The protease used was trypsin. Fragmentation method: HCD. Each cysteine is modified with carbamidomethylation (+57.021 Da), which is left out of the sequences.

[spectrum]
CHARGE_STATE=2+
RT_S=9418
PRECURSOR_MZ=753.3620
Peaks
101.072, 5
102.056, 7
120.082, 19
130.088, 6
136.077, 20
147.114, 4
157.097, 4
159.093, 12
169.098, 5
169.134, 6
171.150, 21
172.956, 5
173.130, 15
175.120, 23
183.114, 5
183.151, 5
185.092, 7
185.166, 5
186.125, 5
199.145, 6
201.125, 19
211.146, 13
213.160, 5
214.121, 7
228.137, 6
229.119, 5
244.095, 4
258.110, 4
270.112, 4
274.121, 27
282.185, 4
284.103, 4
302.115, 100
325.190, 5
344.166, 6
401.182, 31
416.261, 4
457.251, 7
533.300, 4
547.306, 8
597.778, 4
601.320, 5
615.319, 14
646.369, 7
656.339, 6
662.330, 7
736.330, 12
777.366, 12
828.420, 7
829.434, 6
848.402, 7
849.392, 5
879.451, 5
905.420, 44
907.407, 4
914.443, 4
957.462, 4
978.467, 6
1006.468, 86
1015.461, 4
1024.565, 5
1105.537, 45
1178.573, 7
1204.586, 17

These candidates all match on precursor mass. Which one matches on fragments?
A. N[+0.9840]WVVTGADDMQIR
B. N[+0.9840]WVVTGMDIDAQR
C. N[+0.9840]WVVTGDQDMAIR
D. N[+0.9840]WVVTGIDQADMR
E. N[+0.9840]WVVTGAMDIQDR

The peptide is N[+0.9840]WVVTGADDMQIR (A).

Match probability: 99%
Interpreted peaks: y1 at 175.120; y3 at 416.261; y4 at 547.306; y5 at 662.330; y6 at 777.366; y7 at 848.402; y8 at 905.420; y9 at 1006.468; y10 at 1105.537; y11 at 1204.586; b2 at 302.115; b3 at 401.182; b2-18 at 284.103; a2 at 274.121; internal VV-28 at 171.150; internal VT-28 at 173.130; internal VT-18 at 183.114; internal VV at 199.145; internal VT at 201.125; internal GAD at 244.095; imm. Q at 101.072; imm. W at 159.093